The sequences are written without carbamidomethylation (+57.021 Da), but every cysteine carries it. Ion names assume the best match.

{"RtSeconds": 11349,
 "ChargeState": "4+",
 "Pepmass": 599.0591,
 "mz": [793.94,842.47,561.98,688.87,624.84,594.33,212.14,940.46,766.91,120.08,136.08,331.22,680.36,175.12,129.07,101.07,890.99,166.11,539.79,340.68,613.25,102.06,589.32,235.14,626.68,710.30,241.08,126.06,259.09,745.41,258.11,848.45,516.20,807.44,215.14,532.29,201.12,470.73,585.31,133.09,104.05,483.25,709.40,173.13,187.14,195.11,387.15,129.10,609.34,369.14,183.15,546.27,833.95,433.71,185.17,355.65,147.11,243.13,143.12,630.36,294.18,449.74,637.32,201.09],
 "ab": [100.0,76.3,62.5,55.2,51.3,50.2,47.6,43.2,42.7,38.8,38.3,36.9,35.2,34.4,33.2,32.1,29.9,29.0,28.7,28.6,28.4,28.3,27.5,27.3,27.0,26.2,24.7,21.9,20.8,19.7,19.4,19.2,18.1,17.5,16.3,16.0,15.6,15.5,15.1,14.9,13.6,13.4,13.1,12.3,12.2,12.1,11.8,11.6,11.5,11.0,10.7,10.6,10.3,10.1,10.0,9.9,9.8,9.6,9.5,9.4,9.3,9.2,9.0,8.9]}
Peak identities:
mz,ion
175.12,y1 +R
331.22,y2 +R
166.11,y2 2+
680.36,y5 +SFD
340.68,y5 2+
433.71,y7 2+ +AD
483.25,y8 2+ +V
539.79,y9 2+ +L
589.32,y10 2+ +V
624.84,y11 2+ +A
688.87,y12 2+ +Q
745.41,y13 2+ +L
793.94,y14 2+ +P
842.47,y15 2+ +P
561.98,y15 3+
890.99,y16 2+ +P
594.33,y16 3+
626.68,y17 3+ +P
129.07,b2 +GA
258.11,b3 +E
387.15,b4 +E
516.20,b5 +E
613.25,b6 +P
710.30,b7 +P
833.95,y15-NH3 2+
369.14,b4-H2O
101.07,a2
195.11,int PP
201.09,int AE
241.08,int EE-H2O
259.09,int EE
630.36,int PPPPLQ
102.06,imm E
120.08,imm F
Match: GAEEEPPPPLQAVLVADSFDRR
ID confidence: 0.99
Error: +2.1 ppm
Protein: Translation initiation factor eIF2B subunit epsilon (EIF2B5, Q13144)
Position in protein: 34-55
Species: Homo sapiens
Observed mass: 2392.207 Da
Order not shown by the fragments: G1-A2, A16-D17, S18-D20

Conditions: The sample originates from Homo sapiens. Conditions of this sample: material: colorectal tissue, microdissected cells (FFPE); clinical group: adenoma. Digestion enzyme: trypsin. Precursors were fragmented using HCD.